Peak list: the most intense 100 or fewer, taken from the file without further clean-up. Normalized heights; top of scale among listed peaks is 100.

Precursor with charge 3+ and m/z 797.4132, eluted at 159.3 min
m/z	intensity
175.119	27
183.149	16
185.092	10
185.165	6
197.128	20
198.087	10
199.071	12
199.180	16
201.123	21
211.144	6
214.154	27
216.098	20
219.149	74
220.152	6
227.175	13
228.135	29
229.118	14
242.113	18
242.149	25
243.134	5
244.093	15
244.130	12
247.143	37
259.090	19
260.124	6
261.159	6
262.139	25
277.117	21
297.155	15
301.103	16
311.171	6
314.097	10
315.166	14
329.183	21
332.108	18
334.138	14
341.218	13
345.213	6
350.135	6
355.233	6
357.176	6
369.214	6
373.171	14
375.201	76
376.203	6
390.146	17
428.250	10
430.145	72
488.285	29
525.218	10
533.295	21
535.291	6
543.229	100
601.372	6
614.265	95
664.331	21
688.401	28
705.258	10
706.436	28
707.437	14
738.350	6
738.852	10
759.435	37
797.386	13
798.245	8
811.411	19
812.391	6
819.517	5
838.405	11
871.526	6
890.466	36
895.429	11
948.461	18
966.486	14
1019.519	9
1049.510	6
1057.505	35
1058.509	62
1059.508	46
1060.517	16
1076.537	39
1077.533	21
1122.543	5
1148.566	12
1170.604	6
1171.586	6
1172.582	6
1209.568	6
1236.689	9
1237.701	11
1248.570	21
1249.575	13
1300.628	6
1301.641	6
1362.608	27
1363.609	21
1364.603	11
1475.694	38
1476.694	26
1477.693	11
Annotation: 219.149 a2, 220.152 a2 isotope, 244.130 y2-H2O, 247.143 b2, 262.139 y2, 297.155 internal-NTV-H2O, 311.171 internal-INT-H2O, 315.166 internal-NTV, 329.183 internal-INT, 341.218 internal-VQL, 355.233 internal-QLI, 375.201 b3, 376.203 b3 isotope, 428.250 y4-H2O, 488.285 b4, 533.295 y5, 601.372 b5, 664.331 y6, 738.350 y13++, 738.852 y13++ isotope, 811.411 y7, 838.405 y15++, 895.429 y16++, 948.461 y8, 1058.509 y9-H2O, 1059.508 y9-H2O isotope, 1060.517 y9-H2O 2nd isotope, 1122.543 b20++, 1248.570 y11, 1249.575 y11 isotope, 1362.608 y12, 1363.609 y12 isotope, 1364.603 y12 2nd isotope, 1475.694 y13, 1476.694 y13 isotope, 1477.693 y13 2nd isotope
Ranking:
1) FVQLINTVLNGDQHFMSALDK (99%)
Modifications: none
Error: +3.2 ppm
Bonds covered: 14 of 20
From protein: Cullin-2 (Cul2, Q9D4H8)
Observed mass: 2389.218 Da
Residues whose order the peaks leave open: F1-V2, T7-V8, G11-Q13, S17-L19

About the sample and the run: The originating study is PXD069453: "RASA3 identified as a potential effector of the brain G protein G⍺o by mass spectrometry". The sample is from Mus musculus. Conditions of this sample: material: whole brain lysate immunoprecipitate; treatment: anti-Gαo IP, GDP; dose: 100 µM nucleotide; extract: gel plug in-gel tryptic digest. For digestion, trypsin was used. These spectra were measured on Q Exactive Plus.